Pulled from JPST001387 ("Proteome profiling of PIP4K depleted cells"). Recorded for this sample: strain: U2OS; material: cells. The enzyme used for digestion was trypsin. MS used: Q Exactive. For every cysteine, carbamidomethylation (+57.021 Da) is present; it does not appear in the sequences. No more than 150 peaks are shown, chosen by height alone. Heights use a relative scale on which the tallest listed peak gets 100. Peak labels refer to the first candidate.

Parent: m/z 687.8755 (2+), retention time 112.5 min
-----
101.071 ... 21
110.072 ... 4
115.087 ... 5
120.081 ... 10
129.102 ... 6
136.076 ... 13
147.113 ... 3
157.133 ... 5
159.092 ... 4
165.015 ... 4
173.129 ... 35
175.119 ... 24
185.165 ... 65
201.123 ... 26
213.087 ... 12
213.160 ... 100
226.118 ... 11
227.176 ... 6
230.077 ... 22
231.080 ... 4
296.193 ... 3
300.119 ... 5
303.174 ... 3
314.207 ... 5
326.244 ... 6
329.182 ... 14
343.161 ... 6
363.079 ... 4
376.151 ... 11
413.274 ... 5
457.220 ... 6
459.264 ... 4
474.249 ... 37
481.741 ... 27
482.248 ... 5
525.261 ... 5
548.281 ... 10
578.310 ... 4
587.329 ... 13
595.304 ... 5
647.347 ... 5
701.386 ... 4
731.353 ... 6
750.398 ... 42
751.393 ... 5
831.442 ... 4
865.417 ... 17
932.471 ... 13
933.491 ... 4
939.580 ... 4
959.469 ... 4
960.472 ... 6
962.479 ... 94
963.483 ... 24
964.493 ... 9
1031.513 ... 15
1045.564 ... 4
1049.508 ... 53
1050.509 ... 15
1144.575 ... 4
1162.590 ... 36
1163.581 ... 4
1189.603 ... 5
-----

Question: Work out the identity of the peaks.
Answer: {"213.160": "b(2)", "962.479": "y(8)", "185.165": "a(2)", "1049.508": "y(9)", "750.398": "y(6)", "474.249": "y(4)", "1162.590": "y(10)", "173.129": "internal-LS-CO", "481.741": "y(8)(2+)", "201.123": "internal-LS", "963.483": "y(8) M+1", "175.119": "y(1)", "865.417": "y(7)", "1050.509": "y(9) M+1", "587.329": "y(5)", "136.076": "immonium Y", "213.087": "internal-PD", "376.151": "internal-PDY", "964.493": "y(8) M+2", "326.244": "b(3)", "457.220": "y(4)-NH3", "227.176": "internal-LL", "300.119": "internal-SPD", "525.261": "y(9)(2+)", "314.207": "internal-LLS", "413.274": "b(4)", "1144.575": "y(10)-H2O"}

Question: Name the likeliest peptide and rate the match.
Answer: VLLSPDYLPAMR
Assignment confidence: confident

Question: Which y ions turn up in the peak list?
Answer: y1, y4, y5, y6, y7, y8, y9 and y10.